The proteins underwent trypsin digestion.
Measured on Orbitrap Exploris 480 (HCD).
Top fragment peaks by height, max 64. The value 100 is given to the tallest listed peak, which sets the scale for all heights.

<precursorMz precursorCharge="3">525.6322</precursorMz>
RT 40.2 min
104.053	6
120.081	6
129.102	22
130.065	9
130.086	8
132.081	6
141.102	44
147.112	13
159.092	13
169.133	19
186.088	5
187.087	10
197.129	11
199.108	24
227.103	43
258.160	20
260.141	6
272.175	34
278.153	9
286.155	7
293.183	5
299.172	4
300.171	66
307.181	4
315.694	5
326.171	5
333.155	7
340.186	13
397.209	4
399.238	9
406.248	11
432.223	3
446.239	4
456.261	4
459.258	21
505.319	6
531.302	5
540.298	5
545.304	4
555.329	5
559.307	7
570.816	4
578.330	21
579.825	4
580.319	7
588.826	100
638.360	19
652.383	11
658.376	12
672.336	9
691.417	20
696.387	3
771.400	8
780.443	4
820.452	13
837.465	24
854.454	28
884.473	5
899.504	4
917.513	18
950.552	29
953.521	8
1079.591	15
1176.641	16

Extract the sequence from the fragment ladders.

For precursor m/z 525.6322 and charge 3+: neutral mass 1573.875 Da.

y series from the C-terminal end, starting value H2O + H+ (19.018):
y1 147.112: +128.094 = K
y2 278.153: +131.041 = M
y3 406.248: +128.095 = K
y4 505.319: +99.071 = V
y5 652.383: +147.064 = F
y6 780.443: +128.060 = Q
y7 837.465: +57.022 = G
y8 950.552: +113.087 = L/I
y9 1079.591: +129.039 = E
y10 1176.641: +97.050 = P
What is left from the last y ion to MH+: 398.24 = a gap that this step does not resolve

The b ladder begins at 1.007 (a proton) and is read from the N-terminus:
b2 300.171: +299.164 = tentatively L/I + W, order unknown
b3 399.238: +99.067 = V

What the steps support is (299.164 Da)VPELGQFVKMK; they leave the rest open. L = Leu or Ile.

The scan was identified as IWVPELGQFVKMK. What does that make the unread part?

- IW: calculated 299.163, observed 299.164
Calculated mass 1573.869 Da; observed 1573.875 Da.

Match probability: 99%
Labelled peaks: 104.053 Imm-M | 120.081 Imm-F | 129.102 y1-18 | 130.086 y1-17 | 147.112 y1 | 159.092 Imm-W | 169.133 internal VP-28 | 186.088 internal GQ | 197.129 internal VP | 199.108 internal PE-28 | 227.103 internal PE | 258.160 internal WV-28 | 260.141 y2-18 | 272.175 a2 | 278.153 y2 | 286.155 internal WV | 299.172 internal LGQ | 300.171 b2 | 326.171 internal VPE | 333.155 internal GQF | 340.186 internal PEL | 397.209 internal PELG | 399.238 b3 | 406.248 y3 | 432.223 internal GQFV | 446.239 internal LGQF | 505.319 y4 | 540.298 y9^2 | 579.825 y10-18^2 | 588.826 y10^2 | 638.360 y11^2 | 652.383 y5 | 672.336 internal PELGQF | 780.443 y6 | 837.465 y7 | 950.552 y8 | 1079.591 y9 | 1176.641 y10